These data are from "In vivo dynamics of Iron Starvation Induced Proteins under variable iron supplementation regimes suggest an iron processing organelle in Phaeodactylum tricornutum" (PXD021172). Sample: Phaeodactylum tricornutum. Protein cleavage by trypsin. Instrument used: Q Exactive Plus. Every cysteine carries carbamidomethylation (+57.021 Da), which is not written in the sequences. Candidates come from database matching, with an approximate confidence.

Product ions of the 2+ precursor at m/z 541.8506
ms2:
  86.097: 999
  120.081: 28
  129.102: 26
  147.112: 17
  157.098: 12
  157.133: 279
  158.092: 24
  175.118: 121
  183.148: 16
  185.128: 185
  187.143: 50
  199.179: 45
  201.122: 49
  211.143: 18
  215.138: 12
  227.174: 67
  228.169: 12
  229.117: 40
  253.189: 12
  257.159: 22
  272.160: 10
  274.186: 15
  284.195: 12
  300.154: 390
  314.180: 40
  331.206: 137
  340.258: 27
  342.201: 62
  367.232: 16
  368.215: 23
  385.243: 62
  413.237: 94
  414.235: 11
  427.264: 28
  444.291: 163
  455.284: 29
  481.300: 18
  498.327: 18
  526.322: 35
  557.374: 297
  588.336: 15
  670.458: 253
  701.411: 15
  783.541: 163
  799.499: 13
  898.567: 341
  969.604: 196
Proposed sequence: IADLLLLGVR (prob. 0.99)
Mods: none
Molecular formula: C50H91N13O13
Calculated monoisotopic mass: 1081.6859 Da
Bond coverage: 9 of 9
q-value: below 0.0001
Protein: AAA+ ATPase domain-containing protein (PTTT1_LOCUS62, A0A8J9X0E9)
Position in protein: 305-314
Species: Phaeodactylum tricornutum
Precursor neutral mass: 1081.687 Da
Residues whose order the peaks leave open: none
Assigned peaks: 86.097 [immonium L/I]; 129.102 [GV-CO internal]; 157.098 [GV internal]; 157.133 [a2]; 158.092 [y1-NH3]; 175.118 [y1]; 185.128 [b2]; 199.179 [LL-CO internal]; 201.122 [DL-CO internal]; 227.174 [LL internal]; 229.117 [DL internal]; 257.159 [y2-NH3]; 272.160 [a3]; 274.186 [y2]; 284.195 [LLG internal]; 300.154 [b3]; 314.180 [y3-NH3]; 331.206 [y3]; 340.258 [LLL internal]; 342.201 [DLL internal]; 385.243 [a4]; 413.237 [b4]; 427.264 [y4-NH3]; 444.291 [y4]; 455.284 [DLLL internal]; 498.327 [a5]; 526.322 [b5]; 557.374 [y5]; 670.458 [y6]; 783.541 [y7]; 898.567 [y8]; 969.604 [y9]